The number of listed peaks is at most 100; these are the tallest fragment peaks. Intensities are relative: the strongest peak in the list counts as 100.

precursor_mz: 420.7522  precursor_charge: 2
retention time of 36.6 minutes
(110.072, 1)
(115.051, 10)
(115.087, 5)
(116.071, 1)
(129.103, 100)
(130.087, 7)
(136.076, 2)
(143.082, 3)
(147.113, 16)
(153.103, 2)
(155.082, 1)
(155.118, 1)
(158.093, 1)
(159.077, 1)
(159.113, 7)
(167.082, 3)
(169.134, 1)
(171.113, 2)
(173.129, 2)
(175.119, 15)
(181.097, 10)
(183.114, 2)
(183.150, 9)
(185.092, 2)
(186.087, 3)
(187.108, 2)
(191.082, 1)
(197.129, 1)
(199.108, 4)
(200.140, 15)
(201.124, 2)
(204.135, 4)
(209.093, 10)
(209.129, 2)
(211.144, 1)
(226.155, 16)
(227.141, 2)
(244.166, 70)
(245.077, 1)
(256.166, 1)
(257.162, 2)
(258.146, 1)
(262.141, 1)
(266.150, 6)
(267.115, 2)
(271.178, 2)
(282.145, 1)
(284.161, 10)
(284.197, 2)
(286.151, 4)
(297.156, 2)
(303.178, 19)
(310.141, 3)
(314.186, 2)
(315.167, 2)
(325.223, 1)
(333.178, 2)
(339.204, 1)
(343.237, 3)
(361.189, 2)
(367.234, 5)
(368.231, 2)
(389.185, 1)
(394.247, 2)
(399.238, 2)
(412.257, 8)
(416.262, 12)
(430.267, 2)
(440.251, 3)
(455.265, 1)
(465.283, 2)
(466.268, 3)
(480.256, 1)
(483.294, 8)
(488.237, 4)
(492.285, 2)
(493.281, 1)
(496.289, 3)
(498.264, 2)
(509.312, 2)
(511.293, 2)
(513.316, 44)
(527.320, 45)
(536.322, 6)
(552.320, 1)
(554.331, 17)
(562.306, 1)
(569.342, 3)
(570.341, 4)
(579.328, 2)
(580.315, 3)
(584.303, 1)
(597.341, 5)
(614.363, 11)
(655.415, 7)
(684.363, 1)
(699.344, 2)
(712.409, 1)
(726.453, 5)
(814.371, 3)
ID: [+43.0058]-AAKPSVPK
Estimated confidence: 99%
Not ruled out: n/a
Modified residues: carbamylation on the N-terminus
Precursor mass error: +4.0 ppm
Share of listed intensity explained: 52%
Cleavages seen: 7 of 7
Protein: Histone H1.10 (H1-10, Q92522)
Peak assignments:
y1	147.113
y2	244.166
y3	343.237
y4	430.267
y5	527.320
y6	655.415
y7	726.453
b1	115.051
b2	186.087
b3	314.186
b5	498.264
b6	597.341
y1-H2O	129.103
y1-NH3	130.087
y2-H2O	226.155
y2-NH3	227.141
y3-H2O	325.223
y4-H2O	412.257
y5-H2O	509.312
b3-NH3	297.156
b5-H2O	480.256
b6-H2O	579.328
b6-NH3	580.315
a2	158.093
a6	569.342
int PSV-H2O	266.150
int PSV	284.161

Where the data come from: Sample: Homo sapiens. Experimental condition: strain: HEK293T; material: cells; method: Q Exactive, data-dependent MS/MS. The digesting enzyme was trypsin. Fragmentation type: HCD.